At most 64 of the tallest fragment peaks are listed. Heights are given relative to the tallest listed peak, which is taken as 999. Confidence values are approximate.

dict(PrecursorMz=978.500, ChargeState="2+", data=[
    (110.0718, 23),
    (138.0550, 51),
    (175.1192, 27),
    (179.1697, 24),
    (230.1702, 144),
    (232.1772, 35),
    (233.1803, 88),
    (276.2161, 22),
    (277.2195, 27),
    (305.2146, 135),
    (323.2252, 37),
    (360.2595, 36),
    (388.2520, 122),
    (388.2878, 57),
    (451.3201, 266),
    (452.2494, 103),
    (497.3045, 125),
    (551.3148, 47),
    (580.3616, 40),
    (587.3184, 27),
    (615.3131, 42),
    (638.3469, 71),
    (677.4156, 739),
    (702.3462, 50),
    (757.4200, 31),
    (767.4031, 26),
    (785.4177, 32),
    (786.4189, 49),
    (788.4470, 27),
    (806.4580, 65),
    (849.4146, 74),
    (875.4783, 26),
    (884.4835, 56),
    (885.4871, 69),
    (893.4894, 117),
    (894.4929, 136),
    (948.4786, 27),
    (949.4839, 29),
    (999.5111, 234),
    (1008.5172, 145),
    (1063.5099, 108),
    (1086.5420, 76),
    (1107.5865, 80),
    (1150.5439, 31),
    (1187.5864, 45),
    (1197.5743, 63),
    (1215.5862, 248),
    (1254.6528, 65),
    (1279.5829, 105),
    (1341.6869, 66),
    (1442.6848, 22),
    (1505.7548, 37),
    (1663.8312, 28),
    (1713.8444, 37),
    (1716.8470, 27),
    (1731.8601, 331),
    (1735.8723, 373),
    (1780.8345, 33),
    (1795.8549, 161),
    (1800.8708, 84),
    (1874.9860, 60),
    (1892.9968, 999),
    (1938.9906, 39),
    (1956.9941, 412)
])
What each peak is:
ion	m/z
y1	451.3201
y2	580.3616
y3	677.4156
y4	806.4580
y5	893.4894
y6	1008.5172
y7	1107.5865
y8	1254.6528
y9	1341.6869
b1	452.2494
b2	615.3131
b3	702.3462
b4	849.4146
b5	948.4786
b6	1063.5099
b7	1150.5439
b8	1279.5829
y4-H2O	788.4470
y5-H2O	875.4783
b2-CH4SO	551.3148
b3-CH4SO	638.3469
b4-CH4SO	785.4177
b5-CH4SO	884.4835
b6-CH4SO	999.5111
b7-CH4SO	1086.5420
b8-CH4SO	1215.5862
a2	587.3184
cleaved tag	305.2146
b5 M+1	949.4839
Candidate peptides:
  [TMTpro]-M[Oxidation]YSFVDSEPEK[TMTpro]	firm, 99%
Modified residues: a TMTpro tag on the N-terminus, oxidation on M1 and a TMTpro tag on K11; Theoretical neutral mass: 1954.9843 Da; Bonds covered: 10 of 10; Precursor neutral mass: 1954.985 Da; Order not shown by the fragments: none

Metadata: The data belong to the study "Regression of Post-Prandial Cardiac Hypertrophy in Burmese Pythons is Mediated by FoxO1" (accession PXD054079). Sample source (organism): Python bivittatus. Conditions of this sample: material: heart ventricle tissue; mixed: pooled feeding timepoints (TMT multiplex). Proteolysis was carried out with trypsin. What were the spectra measured on? Q Exactive HF-X. Where isotope peaks gave a fragment's charge, it was converted to its singly charged m/z.